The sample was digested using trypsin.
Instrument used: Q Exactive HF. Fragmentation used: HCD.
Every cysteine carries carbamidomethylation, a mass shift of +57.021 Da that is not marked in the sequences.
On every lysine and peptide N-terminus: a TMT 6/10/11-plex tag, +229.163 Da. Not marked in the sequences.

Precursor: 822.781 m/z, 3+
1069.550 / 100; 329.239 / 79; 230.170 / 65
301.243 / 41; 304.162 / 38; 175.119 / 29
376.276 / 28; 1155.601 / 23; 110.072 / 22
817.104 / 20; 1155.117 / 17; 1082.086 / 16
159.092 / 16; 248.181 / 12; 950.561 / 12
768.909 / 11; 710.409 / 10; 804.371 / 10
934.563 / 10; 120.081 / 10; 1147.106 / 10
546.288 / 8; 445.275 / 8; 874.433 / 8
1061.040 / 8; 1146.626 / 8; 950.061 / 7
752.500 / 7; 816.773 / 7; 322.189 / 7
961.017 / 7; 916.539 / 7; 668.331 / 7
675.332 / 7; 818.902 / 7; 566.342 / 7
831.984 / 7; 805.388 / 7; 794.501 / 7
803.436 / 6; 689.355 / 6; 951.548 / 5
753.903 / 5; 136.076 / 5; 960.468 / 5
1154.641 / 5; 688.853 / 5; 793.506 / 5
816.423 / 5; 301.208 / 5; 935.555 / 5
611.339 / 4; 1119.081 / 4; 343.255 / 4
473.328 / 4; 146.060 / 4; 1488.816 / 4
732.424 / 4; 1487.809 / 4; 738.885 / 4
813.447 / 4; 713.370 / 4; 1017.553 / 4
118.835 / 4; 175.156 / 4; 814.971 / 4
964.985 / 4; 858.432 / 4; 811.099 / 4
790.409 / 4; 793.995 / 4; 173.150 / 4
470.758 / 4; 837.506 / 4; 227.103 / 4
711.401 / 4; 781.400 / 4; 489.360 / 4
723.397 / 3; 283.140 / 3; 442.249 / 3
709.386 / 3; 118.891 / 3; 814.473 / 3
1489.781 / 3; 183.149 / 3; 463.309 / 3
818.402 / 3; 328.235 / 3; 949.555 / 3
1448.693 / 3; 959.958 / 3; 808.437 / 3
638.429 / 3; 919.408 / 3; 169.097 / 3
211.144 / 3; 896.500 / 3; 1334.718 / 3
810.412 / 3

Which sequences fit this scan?
VPIVNHLEFLRDEELEER
How sure: very strong

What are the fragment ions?
110.072 -> H immonium, 120.081 -> F immonium, 175.119 -> y1, 183.149 -> int(PI-CO), 211.144 -> int(PI), 230.170 -> whole tag, 301.243 -> a1, 304.162 -> y2, 329.239 -> b1, 445.275 -> b6²⁺, 546.288 -> y4, 566.342 -> b8²⁺, 668.331 -> y10²⁺, 675.332 -> y5, 713.370 -> y17³⁺, 752.500 -> b5, 804.371 -> y6, 816.773 -> p-H2O³⁺, 817.104 -> p-NH3³⁺, 831.984 -> b12²⁺, 896.500 -> b13²⁺, 919.408 -> y7, 961.017 -> b14²⁺, 1017.553 -> b15²⁺, 1061.040 -> y17-NH3²⁺, 1069.550 -> y17²⁺, 1082.086 -> b16²⁺, 1146.626 -> b17²⁺